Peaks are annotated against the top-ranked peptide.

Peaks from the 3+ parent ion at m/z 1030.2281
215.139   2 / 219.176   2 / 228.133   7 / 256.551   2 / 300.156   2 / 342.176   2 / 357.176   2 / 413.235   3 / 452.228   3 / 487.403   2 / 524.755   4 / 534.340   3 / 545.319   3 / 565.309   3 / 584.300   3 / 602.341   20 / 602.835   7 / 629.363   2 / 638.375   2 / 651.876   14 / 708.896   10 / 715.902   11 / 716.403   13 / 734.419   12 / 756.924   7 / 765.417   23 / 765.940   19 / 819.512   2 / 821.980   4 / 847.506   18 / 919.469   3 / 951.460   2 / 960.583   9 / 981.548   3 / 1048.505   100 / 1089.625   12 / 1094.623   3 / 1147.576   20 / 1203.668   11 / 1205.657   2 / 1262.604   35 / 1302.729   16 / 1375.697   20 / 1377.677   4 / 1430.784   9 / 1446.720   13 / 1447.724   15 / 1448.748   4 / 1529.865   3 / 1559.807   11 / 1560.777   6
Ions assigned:
int VQ	228.133
int VEA	300.156
int NVQ	342.176
int LEN	357.176
y10(2+)	524.755
b5	534.340
b10(2+)	545.319
y5	565.309
b11(2+)	602.341
b12(2+)	651.876
b13(2+)	715.902
b7-H2O	716.403
b7	734.419
b14-NH3(2+)	756.924
a8	819.512
b15(2+)	821.980
b8	847.506
y9	951.460
b9	960.583
y10	1048.505
b10	1089.625
y11	1147.576
b11	1203.668
y12	1262.604
b12	1302.729
y13	1375.697
b13	1430.784
y14	1446.720
y14 13C	1447.724
b14	1529.865
y15	1559.807
Best hit: LLAHVEAILENVQVLALDVPADAEYGGIR
Probability correct: 99%
PTMs: none
Formula: C139H226N36O43
Monoisotopic mass: 3087.6605 Da
Intensity explained: 79%
Protein match: Ribonuclease VapC (vapC, A1AZA1)
Protein positions: 56-84
Neutral mass: 3087.662 Da

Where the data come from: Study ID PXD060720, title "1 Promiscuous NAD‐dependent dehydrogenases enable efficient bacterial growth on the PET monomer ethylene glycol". Taxonomy: Paracoccus denitrificans SD1. Sample details: material: cells. Proteins were cut into peptides with trypsin. Peptides were fragmented with HCD and the spectra were recorded on Orbitrap Exploris 480.